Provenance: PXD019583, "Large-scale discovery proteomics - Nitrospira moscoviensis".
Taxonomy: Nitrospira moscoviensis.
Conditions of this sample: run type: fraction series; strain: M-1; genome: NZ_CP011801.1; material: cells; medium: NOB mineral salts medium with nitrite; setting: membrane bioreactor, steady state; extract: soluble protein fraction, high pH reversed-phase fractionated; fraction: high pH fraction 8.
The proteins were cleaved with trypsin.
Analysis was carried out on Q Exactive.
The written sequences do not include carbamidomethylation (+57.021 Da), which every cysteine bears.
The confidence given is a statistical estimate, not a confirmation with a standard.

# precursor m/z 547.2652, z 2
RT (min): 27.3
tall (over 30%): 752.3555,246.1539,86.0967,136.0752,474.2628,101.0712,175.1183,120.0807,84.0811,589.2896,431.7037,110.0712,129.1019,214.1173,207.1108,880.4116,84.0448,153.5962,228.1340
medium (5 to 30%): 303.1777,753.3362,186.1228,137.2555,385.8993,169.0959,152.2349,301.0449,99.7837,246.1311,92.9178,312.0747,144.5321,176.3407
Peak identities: 175.1183 -> y(1) +R | 246.1539 -> y(2) +A | 474.2628 -> y(4) +VE | 589.2896 -> y(5) +D | 752.3555 -> y(6) +Y | 880.4116 -> y(7) +Q | 214.1173 -> b(3) +GGV | 431.7037 -> y(7)-H2O^2 | 186.1228 -> a(3) | 228.1340 -> int(VQ) | 84.0448 -> immonium E-H2O | 101.0712 -> immonium Q | 136.0752 -> immonium Y
Proposed sequence: GGVQYDVEAR - confident
PTMs: none
Formula: C46H72N14O17
Theoretical neutral mass: 1092.5200 Da
Matched intensity: 54%
From protein: Glycogen operon protein GlgX-like protein (glgX, A0A0K2GH55)
Protein's organism: Nitrospira moscoviensis
Order not shown by the fragments: G1-V3, V7-E8